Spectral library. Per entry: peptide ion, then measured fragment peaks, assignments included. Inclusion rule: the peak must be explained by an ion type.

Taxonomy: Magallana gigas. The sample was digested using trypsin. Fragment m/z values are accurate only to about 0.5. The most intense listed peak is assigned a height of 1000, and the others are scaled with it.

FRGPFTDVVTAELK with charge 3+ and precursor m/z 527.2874
260.30/36 = y2|330.80/106 = y6²⁺|
389.31/50 = y3|411.33/266 = b7²⁺|
437.99/73 = y8²⁺|451.99/310 = b8-H2O²⁺|
460.70/1000 = b8²⁺|488.55/86 = y9²⁺|
501.43/216 = b9-H2O²⁺|510.41/733 = b9²⁺|
551.80/86 = b10-H2O²⁺|561.24/802 = b10²⁺ or y5|
596.43/60 = b11²⁺|660.48/938 = y6|
661.45/212 = y6 isotope|706.51/52 = b6|
759.51/80 = y7|821.48/140 = b7|
822.47/36 = b7 isotope|874.51/56 = y8|
920.58/121 = b8|921.50/78 = b8 isotope
Probability: 99%